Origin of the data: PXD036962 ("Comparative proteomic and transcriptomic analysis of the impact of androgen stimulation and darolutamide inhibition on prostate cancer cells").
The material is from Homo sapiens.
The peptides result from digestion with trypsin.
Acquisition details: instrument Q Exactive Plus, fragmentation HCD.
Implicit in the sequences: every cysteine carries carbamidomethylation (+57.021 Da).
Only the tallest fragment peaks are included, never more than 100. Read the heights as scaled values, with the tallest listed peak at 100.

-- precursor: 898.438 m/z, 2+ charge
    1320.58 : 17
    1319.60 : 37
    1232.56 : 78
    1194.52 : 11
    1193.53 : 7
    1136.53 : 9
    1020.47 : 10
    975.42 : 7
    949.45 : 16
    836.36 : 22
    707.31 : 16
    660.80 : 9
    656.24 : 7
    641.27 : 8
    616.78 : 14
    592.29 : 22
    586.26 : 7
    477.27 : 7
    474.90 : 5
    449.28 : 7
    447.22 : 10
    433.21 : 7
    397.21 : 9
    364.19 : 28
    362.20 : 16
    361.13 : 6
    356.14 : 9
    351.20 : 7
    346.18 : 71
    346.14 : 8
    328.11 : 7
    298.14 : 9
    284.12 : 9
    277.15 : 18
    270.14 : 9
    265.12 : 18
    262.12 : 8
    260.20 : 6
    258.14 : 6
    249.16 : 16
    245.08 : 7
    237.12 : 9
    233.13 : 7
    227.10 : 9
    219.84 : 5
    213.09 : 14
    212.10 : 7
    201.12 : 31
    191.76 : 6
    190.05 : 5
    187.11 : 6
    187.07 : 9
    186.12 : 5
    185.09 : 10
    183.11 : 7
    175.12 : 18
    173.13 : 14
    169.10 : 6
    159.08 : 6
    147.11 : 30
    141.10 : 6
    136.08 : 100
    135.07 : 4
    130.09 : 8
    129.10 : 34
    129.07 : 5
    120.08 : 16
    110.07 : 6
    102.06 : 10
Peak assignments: {"147.11": "y1", "362.20": "y3", "592.29": "y5", "836.36": "y7", "949.45": "y8", "1232.56": "y11", "616.78": "y11^2+", "1319.60": "y12", "201.12": "b2", "364.19": "b3", "477.27": "b4", "129.10": "y1-H2O", "130.09": "y1-NH3", "258.14": "y2-NH3", "183.11": "b2-H2O", "346.18": "b3-H2O", "173.13": "a2", "449.28": "a4", "159.08": "int DA-CO", "185.09": "int SP", "187.07": "int DA", "213.09": "int PD", "237.12": "int TY-CO", "245.08": "int ED", "249.16": "int YL-CO", "265.12": "int TY", "277.15": "int YL", "284.12": "int PDA", "397.21": "int PDAI", "102.06": "E immonium", "136.08": "Y immonium"}
Call: VTYLSPDAIEDTESQK (confidence 99%)
Chemical formula: C77H122N18O31 | Bond coverage: 9 of 15 | Protein's organism: Homo sapiens | Order not fixed by the main ion series: V1-T2, P6-A8, E10-D11, T12-E13, S14-Q15